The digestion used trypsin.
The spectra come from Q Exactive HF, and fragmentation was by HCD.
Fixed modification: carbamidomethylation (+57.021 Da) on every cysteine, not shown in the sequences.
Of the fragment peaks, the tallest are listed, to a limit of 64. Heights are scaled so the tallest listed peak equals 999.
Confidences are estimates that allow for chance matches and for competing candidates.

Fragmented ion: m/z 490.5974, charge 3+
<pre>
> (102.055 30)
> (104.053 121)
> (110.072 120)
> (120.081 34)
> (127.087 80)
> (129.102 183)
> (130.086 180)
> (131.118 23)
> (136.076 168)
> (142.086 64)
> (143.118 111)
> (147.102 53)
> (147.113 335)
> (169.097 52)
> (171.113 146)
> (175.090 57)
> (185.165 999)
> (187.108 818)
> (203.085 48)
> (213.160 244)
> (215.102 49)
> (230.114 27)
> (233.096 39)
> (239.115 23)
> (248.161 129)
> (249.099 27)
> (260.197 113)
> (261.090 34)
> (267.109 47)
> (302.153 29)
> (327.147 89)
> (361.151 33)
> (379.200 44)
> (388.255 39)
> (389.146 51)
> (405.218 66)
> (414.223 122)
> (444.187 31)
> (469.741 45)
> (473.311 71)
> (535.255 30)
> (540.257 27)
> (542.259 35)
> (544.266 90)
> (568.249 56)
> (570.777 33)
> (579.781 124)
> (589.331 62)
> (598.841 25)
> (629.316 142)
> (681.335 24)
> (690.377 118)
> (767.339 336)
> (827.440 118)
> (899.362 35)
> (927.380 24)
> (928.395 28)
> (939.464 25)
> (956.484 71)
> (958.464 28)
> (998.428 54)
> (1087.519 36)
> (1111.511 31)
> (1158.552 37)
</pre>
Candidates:
1. VIVAMEHTSNGAIK (confidence 99%)
Calculated mass: 1468.7708 Da | Precursor mass error: -0.3 ppm | Bonds covered: 10 of 13
Identified fragments: 102.055 immonium E, 104.053 immonium M, 110.072 immonium H, 129.102 y_1-H2O+, 130.086 y_1-NH3+, 143.118 VA-CO internal, 147.113 y_1+, 171.113 VA internal, 175.090 AM-CO internal, 185.165 a_2+, 203.085 AM internal, 213.160 b_2+, 233.096 ME-CO internal, 239.115 HT internal, 249.099 EH-H2O internal, 260.197 y_2+, 261.090 ME internal, 267.109 EH internal, 302.153 VAM internal, 388.255 y_4+, 405.218 y_8-H2O++, 414.223 y_8++, 469.741 y_9-H2O++, 535.255 y_10-H2O++, 544.266 y_10++, 570.777 y_11-H2O++, 579.781 y_11++, 589.331 y_6+, 629.316 y_12++, 690.377 y_7+, 827.440 y_8+, 956.484 y_9+, 1087.519 y_10+, 1158.552 y_11+